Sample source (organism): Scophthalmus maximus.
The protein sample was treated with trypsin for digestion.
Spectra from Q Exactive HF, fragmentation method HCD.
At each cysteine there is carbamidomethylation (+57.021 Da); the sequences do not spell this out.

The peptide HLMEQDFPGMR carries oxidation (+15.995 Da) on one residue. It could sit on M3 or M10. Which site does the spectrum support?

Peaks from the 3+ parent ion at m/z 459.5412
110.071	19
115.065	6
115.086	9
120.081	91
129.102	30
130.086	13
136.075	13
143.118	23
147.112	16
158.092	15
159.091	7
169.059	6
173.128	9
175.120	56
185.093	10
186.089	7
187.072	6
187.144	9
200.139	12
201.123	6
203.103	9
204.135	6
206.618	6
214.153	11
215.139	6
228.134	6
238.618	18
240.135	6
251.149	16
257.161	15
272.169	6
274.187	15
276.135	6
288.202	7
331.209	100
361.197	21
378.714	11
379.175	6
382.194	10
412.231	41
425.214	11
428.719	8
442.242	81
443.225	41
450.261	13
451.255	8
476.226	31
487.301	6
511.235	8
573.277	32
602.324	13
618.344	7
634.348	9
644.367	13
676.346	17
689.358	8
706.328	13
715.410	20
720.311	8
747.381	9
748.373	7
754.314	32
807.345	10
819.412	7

Result: site M10, HLMEQDFPGM[Oxidation]R. Placement on M10 fits y(4)²⁺ at 238.618, y(4) at 476.226 and b(6) at 754.314; placement on M3 does not.

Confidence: 99%
Peak annotations:
* 110.071 = imm H
* 120.081 = imm F
* 158.092 = y(1)-NH3
* 175.120 = y(1)
* 206.618 = y(4)-CH4SO²⁺
* 238.618 = y(4)²⁺
* 251.149 = b(2)
* 379.175 = y(3)
* 382.194 = b(3)
* 412.231 = y(4)-CH4SO
* 476.226 = y(4)
* 511.235 = b(4)
* 720.311 = y(6)-H2O
* 754.314 = b(6)